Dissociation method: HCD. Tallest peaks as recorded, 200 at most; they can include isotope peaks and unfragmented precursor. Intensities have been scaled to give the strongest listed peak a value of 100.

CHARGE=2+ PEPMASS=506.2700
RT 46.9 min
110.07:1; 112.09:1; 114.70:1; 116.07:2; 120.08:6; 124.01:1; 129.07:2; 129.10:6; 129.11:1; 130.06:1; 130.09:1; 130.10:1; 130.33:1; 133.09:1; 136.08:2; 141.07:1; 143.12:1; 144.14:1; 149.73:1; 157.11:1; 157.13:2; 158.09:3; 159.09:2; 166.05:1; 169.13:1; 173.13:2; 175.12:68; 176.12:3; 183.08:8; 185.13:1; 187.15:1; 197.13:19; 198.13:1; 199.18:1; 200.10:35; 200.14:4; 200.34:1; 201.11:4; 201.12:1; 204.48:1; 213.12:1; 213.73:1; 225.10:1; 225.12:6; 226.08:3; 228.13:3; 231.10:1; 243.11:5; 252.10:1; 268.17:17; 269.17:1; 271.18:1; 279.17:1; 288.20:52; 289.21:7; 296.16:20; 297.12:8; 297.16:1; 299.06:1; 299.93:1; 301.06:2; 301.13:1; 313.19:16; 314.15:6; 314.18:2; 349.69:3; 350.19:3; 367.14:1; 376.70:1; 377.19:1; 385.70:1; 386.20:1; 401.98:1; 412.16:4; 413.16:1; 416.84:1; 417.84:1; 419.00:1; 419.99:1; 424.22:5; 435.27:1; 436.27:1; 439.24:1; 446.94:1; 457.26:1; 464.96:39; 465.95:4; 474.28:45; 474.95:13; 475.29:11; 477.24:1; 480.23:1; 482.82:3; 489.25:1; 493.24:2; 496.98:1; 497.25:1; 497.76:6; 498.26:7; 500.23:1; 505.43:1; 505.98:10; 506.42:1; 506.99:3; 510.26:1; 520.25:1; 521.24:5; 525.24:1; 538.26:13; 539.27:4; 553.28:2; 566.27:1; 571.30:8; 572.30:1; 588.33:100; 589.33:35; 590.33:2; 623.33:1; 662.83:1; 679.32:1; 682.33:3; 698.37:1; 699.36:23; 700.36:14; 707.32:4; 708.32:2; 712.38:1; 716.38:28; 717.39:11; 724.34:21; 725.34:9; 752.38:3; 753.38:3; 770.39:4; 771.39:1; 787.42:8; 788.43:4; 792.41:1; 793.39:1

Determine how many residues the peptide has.
8 amino acid residues.

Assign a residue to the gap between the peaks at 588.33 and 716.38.
Gap of 128.05 observed, consistent with residue mass 128.06 for glutamine (Q).

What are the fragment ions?
y1 at 175.12; y2 at 288.20; y3 at 474.28; y4 at 588.33; y5 at 716.38; y6 at 787.42; b2 at 225.12; b3 at 296.16; b4 at 424.22; b5 at 538.26; b6 at 724.34; y1-H2O at 157.11; y1-NH3 at 158.09; y2-NH3 at 271.18; y3-NH3 at 457.26; y4-NH3 at 571.30; y5-NH3 at 699.36; y6-NH3 at 770.39; y6-NH3++ at 385.70; b5-H2O at 520.25; b5-NH3 at 521.24; b6-NH3 at 707.32; a2 at 197.13; a3 at 268.17; p-NH3++ at 497.76; int LA-CO at 157.13; int LA at 185.13; int AQ at 200.10; int QN at 243.11; int LAQ at 313.19; int AQN at 314.15; immonium R-NH3 at 112.09; immonium W at 159.09; y1 M+1 at 176.12; a2 M+1 at 198.13; int AQ M+1 at 201.11; a3 M+1 at 269.17; y2 M+1 at 289.21; b3 M+1 at 297.16; y3 M+1 at 475.29; p-NH3++ M+1 at 498.26; b5 M+1 at 539.27; y4-NH3 M+1 at 572.30; y4 M+1 at 589.33; y4 M+2 at 590.33; y5-NH3 M+1 at 700.36; b6-NH3 M+1 at 708.32; y5 M+1 at 717.39; b6 M+1 at 725.34; y6-NH3 M+1 at 771.39; y6 M+1 at 788.43

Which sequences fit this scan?
[Gln->pyro-Glu]-QLAQNWIR, 90%

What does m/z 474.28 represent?
Peak at m/z 474.28, assigned y3: the last 3 residues (WIR), charge 1+.

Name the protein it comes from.
Trehalase (TREH, O43280), residues 493 to 500.

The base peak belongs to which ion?
m/z 588.33 = y4; the last 4 residues (NWIR), charge 1+.